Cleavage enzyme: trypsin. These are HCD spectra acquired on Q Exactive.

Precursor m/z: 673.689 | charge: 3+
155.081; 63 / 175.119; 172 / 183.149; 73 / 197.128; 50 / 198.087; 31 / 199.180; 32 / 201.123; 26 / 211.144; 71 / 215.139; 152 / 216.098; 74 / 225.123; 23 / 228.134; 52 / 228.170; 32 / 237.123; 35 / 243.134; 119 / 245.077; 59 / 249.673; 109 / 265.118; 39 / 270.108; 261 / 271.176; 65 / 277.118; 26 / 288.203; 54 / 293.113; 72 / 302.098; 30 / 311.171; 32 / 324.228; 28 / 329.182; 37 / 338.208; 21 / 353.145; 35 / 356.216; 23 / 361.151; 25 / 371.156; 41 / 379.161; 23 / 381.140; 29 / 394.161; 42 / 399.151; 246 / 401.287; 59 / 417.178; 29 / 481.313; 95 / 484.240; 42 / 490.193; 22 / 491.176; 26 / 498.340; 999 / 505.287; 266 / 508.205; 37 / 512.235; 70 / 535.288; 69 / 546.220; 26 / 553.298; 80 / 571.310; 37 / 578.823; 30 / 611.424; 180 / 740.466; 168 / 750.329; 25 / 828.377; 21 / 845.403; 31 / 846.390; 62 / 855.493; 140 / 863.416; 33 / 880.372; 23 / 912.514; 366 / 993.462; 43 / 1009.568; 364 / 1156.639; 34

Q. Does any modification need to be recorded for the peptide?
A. Negative.

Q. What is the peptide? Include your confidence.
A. ELLNTYEFPGDEIPIIR
Posterior probability: 99%
Next best: none in contention

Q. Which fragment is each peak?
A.
ion	m/z
y1	175.119
y2	288.203
y3	401.287
y4	498.340
y4 2+	249.673
y5	611.424
y6	740.466
y7	855.493
y8	912.514
y9	1009.568
y9 2+	505.287
y10	1156.639
y10 2+	578.823
b2	243.134
b3	356.216
b5	571.310
b7	863.416
y2-NH3	271.176
y4-NH3	481.313
b2-H2O	225.123
b3-H2O	338.208
b5-H2O	553.298
b7-H2O	845.403
b7-NH3	846.390
b8-NH3	993.462
a2	215.139
internal-PG	155.081
internal-IP-CO	183.149
internal-NT-H2O	198.087
internal-IP	211.144
internal-NT	216.098
internal-LN	228.134
internal-TY-CO	237.123
internal-DE	245.077
internal-TY	265.118
internal-PGD	270.108
internal-EF	277.118
internal-YE	293.113
internal-GDE	302.098
internal-LNT-H2O	311.171
internal-IPI	324.228
internal-LNT	329.182
internal-NTY-H2O	361.151
internal-NTY	379.161
internal-TYE	394.161
internal-PGDE	399.151
internal-FPGD	417.178
internal-NTYE	508.205
internal-PGDEI	512.235

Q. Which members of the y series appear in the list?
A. y1, y2, y3, y4, y5, y6, y7, y8, y9 and y10.